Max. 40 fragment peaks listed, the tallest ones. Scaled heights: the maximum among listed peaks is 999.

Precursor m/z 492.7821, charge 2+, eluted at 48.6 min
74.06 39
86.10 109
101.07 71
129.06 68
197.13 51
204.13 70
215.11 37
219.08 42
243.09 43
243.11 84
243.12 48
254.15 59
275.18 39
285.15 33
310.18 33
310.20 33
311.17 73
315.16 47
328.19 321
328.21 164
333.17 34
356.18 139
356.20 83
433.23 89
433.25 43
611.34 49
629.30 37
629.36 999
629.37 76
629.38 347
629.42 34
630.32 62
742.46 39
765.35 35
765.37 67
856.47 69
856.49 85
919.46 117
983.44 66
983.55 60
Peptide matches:
1. GAGGLPVGTAGK [near certain]
Formula: C42H73N13O14 | Mass error: +9.8 ppm | Cleavages seen: 6 of 11 | Observed mass: 983.550 Da | Order not fixed by the main ion series: G1-A2, P6-V7, G8-T9, G11-K12
Fragment matches:
  204.13 y2
  275.18 y3
  433.23 y5
  629.36 y7
  742.46 y8
  856.49 y10
  129.06 b2
  243.11 b4
  356.18 b5
  611.34 y7-H2O
  101.07 a2
  215.11 a4
  328.19 a5
  197.13 internal PV
  74.06 T immonium
  86.10 L/I immonium

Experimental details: The sample: organism: Lactobacillus reuteri; strain: ATCC 23272; material: cell pellet; time: 60 h growth; medium: MRS broth, anaerobic. The peptides come from proteins digested with trypsin. The instrument in this experiment was TripleTOF 5600.